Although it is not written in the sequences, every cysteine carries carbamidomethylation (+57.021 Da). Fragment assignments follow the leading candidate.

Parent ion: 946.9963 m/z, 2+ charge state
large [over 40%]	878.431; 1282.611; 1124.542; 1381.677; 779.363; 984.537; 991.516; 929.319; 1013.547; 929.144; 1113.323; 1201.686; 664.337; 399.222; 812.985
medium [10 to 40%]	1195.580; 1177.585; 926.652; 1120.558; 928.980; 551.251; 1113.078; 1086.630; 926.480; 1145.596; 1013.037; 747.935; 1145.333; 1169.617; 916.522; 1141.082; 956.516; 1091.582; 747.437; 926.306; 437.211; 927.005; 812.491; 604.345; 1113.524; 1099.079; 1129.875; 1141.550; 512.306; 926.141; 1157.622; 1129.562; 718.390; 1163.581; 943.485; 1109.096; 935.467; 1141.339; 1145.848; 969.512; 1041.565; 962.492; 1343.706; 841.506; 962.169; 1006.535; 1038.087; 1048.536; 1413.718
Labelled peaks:
399.222,b4
512.306,b5
1124.542,y10
1195.580,y11
1201.686,b12
1282.611,y12
1381.677,y13
Proposed sequence: VLADIVSAGYVLTEDAEK (fairly high, 90%)
Mods: none | Elemental formula: C84H137N19O30 | Precursor error: +0.1 ppm | Intensity explained: 17% | Bonds covered: 6 of 17 | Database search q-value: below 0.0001 | Neutral mass: 1891.978 Da | Residues whose order the peaks leave open: V1-D4, G9-L12, T13-K18

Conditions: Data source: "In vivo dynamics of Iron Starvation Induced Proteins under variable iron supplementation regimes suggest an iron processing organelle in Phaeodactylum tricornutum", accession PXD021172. Origin (species): Phaeodactylum tricornutum. Experimental condition: material: cells. Digest: trypsin. The spectra were recorded on Q Exactive Plus.